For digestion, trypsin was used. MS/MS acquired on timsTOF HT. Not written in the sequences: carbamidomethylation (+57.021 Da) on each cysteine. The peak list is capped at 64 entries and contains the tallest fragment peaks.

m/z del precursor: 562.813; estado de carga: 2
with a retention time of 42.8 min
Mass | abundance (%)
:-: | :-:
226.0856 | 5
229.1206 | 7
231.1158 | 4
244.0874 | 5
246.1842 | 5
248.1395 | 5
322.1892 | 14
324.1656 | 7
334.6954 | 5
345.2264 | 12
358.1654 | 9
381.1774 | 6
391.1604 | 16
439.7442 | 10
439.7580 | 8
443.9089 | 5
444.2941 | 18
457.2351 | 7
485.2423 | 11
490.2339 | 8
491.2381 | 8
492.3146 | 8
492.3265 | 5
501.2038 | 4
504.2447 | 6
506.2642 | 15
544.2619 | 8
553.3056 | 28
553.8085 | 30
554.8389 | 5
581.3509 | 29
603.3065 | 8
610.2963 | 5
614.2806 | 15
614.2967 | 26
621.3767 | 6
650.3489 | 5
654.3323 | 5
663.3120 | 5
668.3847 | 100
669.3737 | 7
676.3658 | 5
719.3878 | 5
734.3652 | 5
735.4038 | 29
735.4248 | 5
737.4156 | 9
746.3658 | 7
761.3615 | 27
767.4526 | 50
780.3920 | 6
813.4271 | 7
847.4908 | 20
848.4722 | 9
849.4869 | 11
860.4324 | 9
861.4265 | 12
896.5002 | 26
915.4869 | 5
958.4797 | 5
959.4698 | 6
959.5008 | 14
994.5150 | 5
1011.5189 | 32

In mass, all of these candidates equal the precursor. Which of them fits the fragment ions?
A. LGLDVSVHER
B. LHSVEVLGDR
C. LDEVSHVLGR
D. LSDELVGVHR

The answer is C.

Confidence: 99%
Peak labels:
m/z 229.1206: b2+
m/z 324.1656: internal VSH
m/z 334.6954: y6++
m/z 345.2264: y3+
m/z 358.1654: b3+
m/z 439.7442: y8-H2O++
m/z 444.2941: y4+
m/z 457.2351: b4+
m/z 506.2642: y9++
m/z 544.2619: b5+
m/z 553.8085: prec-H2O++
m/z 581.3509: y5+
m/z 663.3120: b6-H2O+
m/z 668.3847: y6+
m/z 767.4526: y7+
m/z 780.3920: b7+
m/z 896.5002: y8+
m/z 994.5150: y9-NH3+
m/z 1011.5189: y9+